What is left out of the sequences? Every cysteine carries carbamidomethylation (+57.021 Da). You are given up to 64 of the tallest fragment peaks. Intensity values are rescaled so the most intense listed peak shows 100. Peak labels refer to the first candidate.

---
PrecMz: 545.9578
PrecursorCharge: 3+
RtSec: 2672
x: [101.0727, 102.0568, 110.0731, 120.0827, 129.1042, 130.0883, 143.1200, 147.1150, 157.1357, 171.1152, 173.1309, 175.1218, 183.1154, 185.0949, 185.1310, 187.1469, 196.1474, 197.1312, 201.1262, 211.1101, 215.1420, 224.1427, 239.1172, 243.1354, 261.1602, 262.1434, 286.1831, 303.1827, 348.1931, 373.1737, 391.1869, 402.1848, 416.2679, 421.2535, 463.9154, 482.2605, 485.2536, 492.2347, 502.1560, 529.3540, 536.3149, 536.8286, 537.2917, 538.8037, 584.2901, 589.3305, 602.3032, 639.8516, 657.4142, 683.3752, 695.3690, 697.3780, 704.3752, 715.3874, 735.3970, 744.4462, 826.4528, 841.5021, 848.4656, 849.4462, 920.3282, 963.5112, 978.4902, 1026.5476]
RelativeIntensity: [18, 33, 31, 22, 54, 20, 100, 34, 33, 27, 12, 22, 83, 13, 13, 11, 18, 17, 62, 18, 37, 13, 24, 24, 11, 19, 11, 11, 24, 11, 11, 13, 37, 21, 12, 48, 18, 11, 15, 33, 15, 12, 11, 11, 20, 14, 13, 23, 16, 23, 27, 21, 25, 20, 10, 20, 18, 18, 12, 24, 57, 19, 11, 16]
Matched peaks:
y1 +K 147.1150
y3 +GG 261.1602
y4 +S 348.1931
y5 +H 485.2536
y8 +DLL 826.4528
y9 +H 963.5112
y9^2+ 482.2605
y10^2+ +I 538.8037
y11^2+ +T 589.3305
y12^2+ +T 639.8516
y13^2+ +E 704.3752
y1-H2O 129.1042
y1-NH3 130.0883
y13-H2O^2+ 695.3690
b2-H2O 211.1101
a1 102.0568
a2 201.1262
immonium H 110.0731
Sequence: EVETTIHDLLHSGGK
Probability correct: 99%
Alternatives: nothing close
Modifications: none | Elemental formula: C70H114N20O25 | Precursor mass error: +15.4 ppm | Bond coverage: 10 of 14 | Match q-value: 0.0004 | Measured neutral mass: 1634.852 Da

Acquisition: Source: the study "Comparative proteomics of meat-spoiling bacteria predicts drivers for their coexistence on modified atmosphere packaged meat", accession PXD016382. Recorded for this sample: material: bacterial cells; medium: meat simulation medium; time: exponential growth phase. Digestion of the proteins employed trypsin. Precursors were fragmented using HCD; instrument: Q Exactive HF-X.